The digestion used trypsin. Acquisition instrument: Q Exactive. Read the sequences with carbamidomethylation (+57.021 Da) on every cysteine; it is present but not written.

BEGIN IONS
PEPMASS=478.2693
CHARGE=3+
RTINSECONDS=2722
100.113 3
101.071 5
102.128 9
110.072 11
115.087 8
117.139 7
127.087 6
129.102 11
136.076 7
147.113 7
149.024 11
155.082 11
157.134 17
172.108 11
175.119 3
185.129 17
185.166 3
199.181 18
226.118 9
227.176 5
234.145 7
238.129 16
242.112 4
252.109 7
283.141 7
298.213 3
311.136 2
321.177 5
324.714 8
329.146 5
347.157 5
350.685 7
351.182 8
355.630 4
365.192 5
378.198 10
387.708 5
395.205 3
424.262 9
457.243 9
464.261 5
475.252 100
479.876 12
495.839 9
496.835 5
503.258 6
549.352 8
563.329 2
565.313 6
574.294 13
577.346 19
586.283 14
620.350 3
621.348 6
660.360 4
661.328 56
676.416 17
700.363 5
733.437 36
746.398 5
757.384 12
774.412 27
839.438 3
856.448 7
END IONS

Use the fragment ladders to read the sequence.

Converting the precursor at m/z 478.2693 (3+) to neutral mass gives 1431.786 Da.

y ladder, starting at 19.018 for water plus a proton, read from the C-terminus:
y1 147.113: +128.095 = K
y2 234.145: +87.032 = S
y3 321.177: +87.032 = S
y4 378.198: +57.021 = G
y5 475.252: +97.054 = P
y7 700.363: +225.111 = a gap that could be P + Q
y8 757.384: +57.021 = G
y9 856.448: +99.064 = V
Step from the final y ion to the whole peptide (MH+): 576.35 = an open gap

b series, reading in from the N-terminus, initial value a proton (1.007):
b2 227.176: +226.169 = tentatively L/I + L/I
b(n) 577.346: +350.170 = an open gap
b(n) 676.416: +99.070 = V
b(n) 733.437: +57.021 = G

From these steps alone: <226.169><350.170>VG<225.111>PGSSK.

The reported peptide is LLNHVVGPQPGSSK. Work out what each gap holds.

226.169 = LL (calculated 226.168)
350.170 = NHV (calculated 350.170)
225.111 = PQ (calculated 225.111)
The peptide's calculated mass is 1431.783 Da.

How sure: confident
Marked peaks: 101.071 [imm. Q], 110.072 [imm. H], 127.087 [GP-CO internal], 129.102 [y1-H2O], 147.113 [y1], 155.082 [GP internal], 199.181 [a2], 226.118 [PQ internal], 227.176 [b2], 234.145 [y2], 238.129 [y5^2], 242.112 [PGS internal], 252.109 [NH internal], 283.141 [GPQ internal], 321.177 [y3], 329.146 [PGSS internal], 350.685 [y7^2], 365.192 [LNH internal], 378.198 [y4], 457.243 [y5-H2O], 464.261 [LNHV internal], 475.252 [y5], 549.352 [a5], 577.346 [b5], 586.283 [y6-NH3], 660.360 [y13^2], 676.416 [b6], 700.363 [y7], 733.437 [b7], 757.384 [y8], 856.448 [y9]